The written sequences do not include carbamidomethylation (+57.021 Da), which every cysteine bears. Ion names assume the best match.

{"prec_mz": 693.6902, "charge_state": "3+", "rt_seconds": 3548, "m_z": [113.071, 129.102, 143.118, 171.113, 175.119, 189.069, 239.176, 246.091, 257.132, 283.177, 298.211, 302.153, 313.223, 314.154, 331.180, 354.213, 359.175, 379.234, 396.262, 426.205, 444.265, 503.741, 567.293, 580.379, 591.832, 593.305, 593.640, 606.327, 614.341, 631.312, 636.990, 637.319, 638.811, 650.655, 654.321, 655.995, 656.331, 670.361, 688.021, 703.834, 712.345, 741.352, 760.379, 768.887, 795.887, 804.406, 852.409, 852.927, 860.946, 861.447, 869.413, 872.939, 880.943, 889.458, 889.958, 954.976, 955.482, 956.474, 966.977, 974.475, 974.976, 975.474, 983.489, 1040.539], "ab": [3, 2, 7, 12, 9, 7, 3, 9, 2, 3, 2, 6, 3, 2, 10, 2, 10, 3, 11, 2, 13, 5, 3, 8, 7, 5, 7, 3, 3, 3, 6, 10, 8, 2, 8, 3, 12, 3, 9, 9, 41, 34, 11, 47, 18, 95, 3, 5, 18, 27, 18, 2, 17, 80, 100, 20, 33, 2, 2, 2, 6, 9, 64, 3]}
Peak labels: a2 at 143.118, b2 at 171.113, y1 at 175.119, int(GM) at 189.069, int(GMG) at 246.091, int(LAL) at 298.211, b3 at 302.153, a4 at 331.180, b4 at 359.175, y7-H2O++ at 426.205, y8++ at 503.741, y4 at 567.293, y15+++ at 593.305, y15+++ iso1 at 593.640, y16+++ at 636.990, y16+++ iso1 at 637.319, y10++ at 638.811, y5 at 654.321, y17+++ at 655.995, parent-NH3+++ at 688.021, y11-NH3++ at 703.834, y11++ at 712.345, y6 at 741.352, y12-NH3++ at 760.379, y12++ at 768.887, y13-NH3++ at 795.887, y13++ at 804.406, y14++ at 860.946, y14++ iso1 at 861.447, y7 at 869.413, y15-NH3++ at 880.943, y15++ at 889.458, y15++ iso1 at 889.958, y16++ at 954.976, y16++ iso1 at 955.482, y17-NH3++ at 974.976, y17-NH3++ iso1 at 975.474, y17++ at 983.489
Sequence: LGMGLALFRNHQSSYQTR
Conf.: 99%
Other possibilities: -
Mods: none
Elemental formula: C90H143N29O26S
Precursor error: +0.4 ppm
Bonds covered: 14 of 17
Species: Homo sapiens
Neutral mass: 2078.049 Da

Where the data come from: Organism of origin: Homo sapiens. Fragmentation technique: HCD.